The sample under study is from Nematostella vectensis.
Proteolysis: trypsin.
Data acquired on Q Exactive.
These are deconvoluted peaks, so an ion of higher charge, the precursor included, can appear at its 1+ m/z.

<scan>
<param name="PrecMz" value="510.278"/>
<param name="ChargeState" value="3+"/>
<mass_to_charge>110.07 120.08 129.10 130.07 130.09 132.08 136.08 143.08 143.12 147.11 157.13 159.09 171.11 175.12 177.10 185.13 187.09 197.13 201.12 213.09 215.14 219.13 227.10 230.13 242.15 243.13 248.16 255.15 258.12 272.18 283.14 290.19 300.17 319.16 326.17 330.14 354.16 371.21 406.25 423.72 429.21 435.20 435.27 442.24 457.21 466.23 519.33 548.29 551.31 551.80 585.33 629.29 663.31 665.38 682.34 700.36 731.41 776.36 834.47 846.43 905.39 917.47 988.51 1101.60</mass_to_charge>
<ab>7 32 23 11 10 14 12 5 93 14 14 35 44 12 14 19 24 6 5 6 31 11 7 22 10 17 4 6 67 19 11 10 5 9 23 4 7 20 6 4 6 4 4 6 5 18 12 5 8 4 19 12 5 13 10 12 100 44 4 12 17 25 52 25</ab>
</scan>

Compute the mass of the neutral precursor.
It is 1527.812 Da, since (m/z − 1.00728) × 3 gives that value.

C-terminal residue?
Lysine (K).

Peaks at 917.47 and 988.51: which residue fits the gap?
It works out to 71.04, which fits alanine (A) (residue mass 71.04).

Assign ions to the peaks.
y1 +K = 147.11, y3 +MK = 406.25, y4 +I = 519.33, y6 +PD = 731.41, y7 +D = 846.43, y7²⁺ = 423.72, y8 +A = 917.47, y9 +A = 988.51, y10 +L = 1101.60, y10²⁺ = 551.31, b2 +AV = 171.11, b3 +A = 242.15, y1-H2O = 129.10, y1-NH3 = 130.09, b7-H2O = 665.38, a2 = 143.12, internal-AA = 143.08, internal-LA-CO = 157.13, internal-LA = 185.13, internal-DP = 213.09, internal-AW-CO = 230.13, internal-AW = 258.12, internal-WL-CO = 272.18, internal-WL = 300.17, internal-PDI = 326.17, internal-AWL = 371.21, internal-AWLA = 442.24, internal-PDIM = 457.21, W immonium = 159.09

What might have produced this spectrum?
AVAWLAADPDIMKK
Chance of being right: 99%
Lower-ranked matches: none

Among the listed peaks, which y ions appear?
y1, y3, y4, y6, y7, y8, y9 and y10.

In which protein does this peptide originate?
Dehydrogenase/reductase SDR family member 1 (NEMVEDRAFT_v1g172704, A7SP30), residues 235 to 248.